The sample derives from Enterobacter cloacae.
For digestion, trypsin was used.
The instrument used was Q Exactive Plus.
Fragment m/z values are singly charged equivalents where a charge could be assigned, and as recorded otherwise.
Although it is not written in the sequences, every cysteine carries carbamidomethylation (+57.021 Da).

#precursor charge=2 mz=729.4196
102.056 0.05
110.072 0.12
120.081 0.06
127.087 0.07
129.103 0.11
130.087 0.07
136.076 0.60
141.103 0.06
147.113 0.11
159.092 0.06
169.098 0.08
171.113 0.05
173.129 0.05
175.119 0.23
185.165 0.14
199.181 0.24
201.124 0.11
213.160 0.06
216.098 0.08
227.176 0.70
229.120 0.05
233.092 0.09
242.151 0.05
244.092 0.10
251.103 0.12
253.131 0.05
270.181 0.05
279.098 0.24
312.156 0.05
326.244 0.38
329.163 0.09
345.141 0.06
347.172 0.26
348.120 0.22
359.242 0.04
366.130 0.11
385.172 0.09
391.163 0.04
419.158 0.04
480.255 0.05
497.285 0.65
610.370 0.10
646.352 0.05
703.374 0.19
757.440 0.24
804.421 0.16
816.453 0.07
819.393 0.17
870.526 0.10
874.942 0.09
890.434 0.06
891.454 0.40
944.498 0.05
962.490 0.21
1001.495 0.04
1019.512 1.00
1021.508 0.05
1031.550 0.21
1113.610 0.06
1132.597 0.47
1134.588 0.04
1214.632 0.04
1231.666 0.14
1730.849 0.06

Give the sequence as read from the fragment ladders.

The neutral mass of the precursor (m/z 729.4196, 2+) is 1456.825 Da.

From the C-terminus, the y series, with water plus one proton (19.018) as its origin:
y1 175.119: +156.101 = R
y3 359.242: +184.123 = a gap that may be A + L/I (this step gives no order)
y 646.352: +287.110 = a gap that may be T + W (this step gives no order)
y 703.374: +57.022 = G
y 804.421: +101.047 = T
y 891.454: +87.033 = S
y 962.490: +71.036 = A
y 1019.512: +57.022 = G
y 1132.597: +113.085 = L/I
y 1231.666: +99.069 = V
What is left from the last y ion to MH+: 226.17 = tentatively L/I + L/I

Beginning at a proton (1.007), read the b ions from the N-terminus:
b2 227.176: +226.169 = tentatively L/I + L/I
b3 326.244: +99.068 = V

Partial sequence: (226.169 Da)VLGASTG(287.110 Da)(184.123 Da)R. I and L are not distinguished.

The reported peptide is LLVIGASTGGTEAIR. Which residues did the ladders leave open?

LL weighs 226.168, for the gap of 226.169.
GTE weighs 287.112, for the gap of 287.110.
AI weighs 184.121, for the gap of 184.123.
Total: 1456.825 Da calculated, 1456.825 Da from the precursor.

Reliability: near certain
Interpreted peaks:
y1: 175.119
y3: 359.242
y6: 646.352
y7: 703.374
y8: 804.421
y9: 891.454
y10: 962.490
y11: 1019.512
y12: 1132.597
y13: 1231.666
b2: 227.176
b3: 326.244
y11-H2O: 1001.495
y13-NH3: 1214.632
a2: 199.181
IG internal: 171.113
LV-CO internal: 185.165
LV internal: 213.160
GAS internal: 216.098
IGA internal: 242.151
VIG internal: 270.181
GGTE internal: 345.141
imm. E: 102.056